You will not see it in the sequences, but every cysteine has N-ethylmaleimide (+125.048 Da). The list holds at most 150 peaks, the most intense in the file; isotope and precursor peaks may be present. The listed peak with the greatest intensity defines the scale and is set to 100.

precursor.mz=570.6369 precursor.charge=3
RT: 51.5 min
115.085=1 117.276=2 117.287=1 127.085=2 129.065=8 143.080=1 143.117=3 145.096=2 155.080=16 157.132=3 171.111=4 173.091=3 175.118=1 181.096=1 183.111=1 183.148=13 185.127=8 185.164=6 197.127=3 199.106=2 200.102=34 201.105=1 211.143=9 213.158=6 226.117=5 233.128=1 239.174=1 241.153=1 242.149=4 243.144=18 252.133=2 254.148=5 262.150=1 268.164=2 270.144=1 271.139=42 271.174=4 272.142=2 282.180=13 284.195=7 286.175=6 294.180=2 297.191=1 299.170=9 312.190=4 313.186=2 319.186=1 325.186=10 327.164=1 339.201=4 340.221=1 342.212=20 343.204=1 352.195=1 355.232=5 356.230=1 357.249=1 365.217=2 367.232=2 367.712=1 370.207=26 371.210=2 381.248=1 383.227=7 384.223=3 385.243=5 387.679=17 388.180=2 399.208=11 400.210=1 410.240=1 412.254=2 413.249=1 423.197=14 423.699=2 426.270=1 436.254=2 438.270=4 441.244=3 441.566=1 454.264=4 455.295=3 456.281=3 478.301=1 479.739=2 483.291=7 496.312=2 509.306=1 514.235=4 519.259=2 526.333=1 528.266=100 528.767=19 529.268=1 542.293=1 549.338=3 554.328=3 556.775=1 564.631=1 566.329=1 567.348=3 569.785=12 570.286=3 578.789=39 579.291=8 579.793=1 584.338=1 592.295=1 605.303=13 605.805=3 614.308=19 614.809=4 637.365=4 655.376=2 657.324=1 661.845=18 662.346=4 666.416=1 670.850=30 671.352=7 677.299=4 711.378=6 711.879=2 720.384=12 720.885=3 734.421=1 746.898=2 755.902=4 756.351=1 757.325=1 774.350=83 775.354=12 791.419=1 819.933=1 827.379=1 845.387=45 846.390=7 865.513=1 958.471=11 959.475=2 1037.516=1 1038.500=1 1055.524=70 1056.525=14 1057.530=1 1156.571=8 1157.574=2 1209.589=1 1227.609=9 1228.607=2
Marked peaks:
y1 +R	175.118
y2 +S	262.150
y3 +H	399.208
y4 +D	514.235
y5 +Y	677.299
y6 +P	774.350
y6(2+)	387.679
y7 +A	845.387
y7(2+)	423.197
y8 +I	958.471
y8(2+)	479.739
y9 +P	1055.524
y9(2+)	528.266
y10 +T	1156.571
y10(2+)	578.789
y11 +A	1227.609
y11(2+)	614.308
y12(2+) +I	670.850
y13(2+) +V	720.384
y14(2+) +A	755.902
y15(2+) +A	791.419
y16(2+) +G	819.933
b2 +AG	129.065
b3 +A	200.102
b4 +A	271.139
b5 +V	370.207
b6 +I	483.291
b7 +A	554.328
b8 +T	655.376
b10 +PI	865.513
y6-NH3	757.325
y7-H2O	827.379
y9-H2O	1037.516
y9-NH3	1038.500
y9-H2O(2+)	519.259
y11-H2O	1209.589
y11-H2O(2+)	605.303
y12-H2O(2+)	661.845
y13-H2O(2+)	711.378
y14-H2O(2+)	746.898
b5-H2O	352.195
b8-H2O	637.365
b9-H2O	734.421
a4	243.144
a5	342.212
a6	455.295
a7	526.333
prec-H2O(3+)	564.631
internal-AA-CO	115.085
internal-AA	143.080
internal-AV-CO	143.117
internal-AT-CO	145.096
internal-AT-H2O	155.080
internal-IA-CO	157.132
internal-AV	171.111
internal-AT	173.091
internal-TP-H2O	181.096
internal-PI-CO	183.148
internal-IA	185.127
internal-VI-CO	185.164
internal-TP	199.106
internal-PI	211.143
internal-VI	213.158
internal-AAV	242.149
internal-ATP-H2O	252.133
internal-IAT-H2O	268.164
internal-ATP	270.144
internal-PIA	282.180
internal-AVI	284.195
internal-IAT	286.175
internal-TPI-H2O	294.180
internal-GAAV	299.170
internal-TPI	312.190
internal-AAVI	355.232
internal-IATP	383.227
internal-VIAT	385.243
internal-PIAPY	542.293
internal-PIAPYD	657.324
b3+i	201.105
b4+i	272.142
b5+i	371.210
y6(2+)+i	388.180
y3+i	400.210
y7(2+)+i	423.699
y9(2+)+i	528.767
y9(2+)+2i	529.268
y10(2+)+i	579.291
y10(2+)+2i	579.793
y11-H2O(2+)+i	605.805
y11(2+)+i	614.809
y12-H2O(2+)+i	662.346
y12(2+)+i	671.352
y13-H2O(2+)+i	711.879
y13(2+)+i	720.885
y6+i	775.354
y7+i	846.390
y8+i	959.475
y9+i	1056.525
y9+2i	1057.530
y10+i	1157.574
y11+i	1228.607
ID: AGAAVIATPIAPYDHSR
Confidence in the match: 0.99
Modifications: none | Formula: C76H120N22O23 | Theoretical neutral mass: 1708.8897 Da | Error: -0.5 ppm | Precursor neutral mass: 1708.889 Da

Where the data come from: The study's record names Yarrowia lipolytica and Rhodotorula toruloides. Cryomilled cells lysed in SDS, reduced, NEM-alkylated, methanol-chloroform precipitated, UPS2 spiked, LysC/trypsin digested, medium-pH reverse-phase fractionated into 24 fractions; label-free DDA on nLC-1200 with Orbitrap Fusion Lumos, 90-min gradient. The sample was digested using trypsin. Method used for fragmentation: HCD.